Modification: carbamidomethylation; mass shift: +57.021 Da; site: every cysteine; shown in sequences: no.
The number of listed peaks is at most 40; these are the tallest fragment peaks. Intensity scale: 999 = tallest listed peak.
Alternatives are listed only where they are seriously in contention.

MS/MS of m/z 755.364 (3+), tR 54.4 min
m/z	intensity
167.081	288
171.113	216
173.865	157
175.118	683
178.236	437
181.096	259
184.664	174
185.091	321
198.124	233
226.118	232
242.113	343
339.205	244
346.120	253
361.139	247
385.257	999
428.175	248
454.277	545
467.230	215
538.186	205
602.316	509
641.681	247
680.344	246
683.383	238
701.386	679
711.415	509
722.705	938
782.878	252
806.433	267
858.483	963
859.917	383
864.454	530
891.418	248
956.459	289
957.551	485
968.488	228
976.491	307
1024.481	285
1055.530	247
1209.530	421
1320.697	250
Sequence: KSSGEIVYCGQVFEKS(+79.97)PLR
Probability correct: 0.99
Theoretical neutral mass: 2263.0708 Da | Matched intensity: 60% | Bond coverage: 9 of 18 | Species: Mus musculus | Precursor neutral mass: 2263.070 Da
Interpreted peaks:
175.118: y(1)
198.124: b(2)-H2O
346.120: internal CGQ
361.139: internal SSGE
385.257: y(3)
454.277: y(4)-H3PO4
602.316: b(6)
680.344: y(5)
683.383: b(7)-H2O
701.386: b(7)
711.415: y(6)-H3PO4
722.705: prec-H3PO4+++
858.483: y(7)-H3PO4
864.454: b(8)
956.459: y(7)
957.551: y(8)-H3PO4
1024.481: b(9)
1055.530: y(8)

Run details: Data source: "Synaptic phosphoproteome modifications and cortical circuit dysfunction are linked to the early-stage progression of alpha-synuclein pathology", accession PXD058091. The sample originates from Mus musculus. Sample conditions: strain: C57; material: sensorimotor cortex homogenate; treatment: alpha-synuclein preformed fibrils; time: 3 months post-injection; extract: phosphopeptide enrichment (PolyMAC). Proteolytic enzyme: trypsin. Instrument: Orbitrap Fusion Lumos; fragmentation: HCD.